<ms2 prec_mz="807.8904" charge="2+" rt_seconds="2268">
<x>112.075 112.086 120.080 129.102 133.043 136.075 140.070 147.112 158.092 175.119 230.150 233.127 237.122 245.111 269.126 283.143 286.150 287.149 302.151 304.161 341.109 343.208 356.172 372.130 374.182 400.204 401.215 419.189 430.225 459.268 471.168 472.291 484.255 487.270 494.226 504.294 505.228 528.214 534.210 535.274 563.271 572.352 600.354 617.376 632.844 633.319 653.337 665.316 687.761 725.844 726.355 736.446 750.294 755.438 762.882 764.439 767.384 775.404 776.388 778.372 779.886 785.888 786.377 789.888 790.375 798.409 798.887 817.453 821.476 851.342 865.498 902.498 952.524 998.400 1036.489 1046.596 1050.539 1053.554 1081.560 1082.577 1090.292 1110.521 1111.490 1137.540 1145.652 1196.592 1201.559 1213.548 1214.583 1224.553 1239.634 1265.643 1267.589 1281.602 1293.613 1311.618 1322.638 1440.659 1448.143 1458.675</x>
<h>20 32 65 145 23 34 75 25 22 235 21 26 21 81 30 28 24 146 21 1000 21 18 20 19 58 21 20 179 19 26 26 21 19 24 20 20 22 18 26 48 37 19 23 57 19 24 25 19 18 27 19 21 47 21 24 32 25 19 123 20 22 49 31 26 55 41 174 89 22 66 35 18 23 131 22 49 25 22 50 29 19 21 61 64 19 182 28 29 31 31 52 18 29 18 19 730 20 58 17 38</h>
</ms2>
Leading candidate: FRSLLFTSEDDER
Reliability: 0.99
Chemical formula: C70H107N19O25 | Calculated monoisotopic mass: 1613.7686 Da | Cleavages seen: 10 of 12 | Observed mass: 1613.766 Da | Order not shown by the fragments: F1-S3
Peak assignments:
112.086 imm(R-NH3)
120.080 imm(F)
158.092 y1-NH3
175.119 y1
286.150 y2-H2O
287.149 b2-NH3
304.161 y2
374.182 b3-NH3
419.189 y3
487.270 b4-NH3
504.294 b4
534.210 y4
600.354 b5-NH3
617.376 b5
725.844 y12-NH3++
736.446 a6
750.294 y6
764.439 b6
798.887 p-H2O++
851.342 y7
865.498 b7
952.524 b8
998.400 y8
1081.560 b9
1111.490 y9
1196.592 b10
1224.553 y10
1293.613 b11-H2O
1311.618 b11
1440.659 b12

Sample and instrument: Conditions of this sample: run type: standard. Fragmentation technique: HCD. Source: synthetic peptides.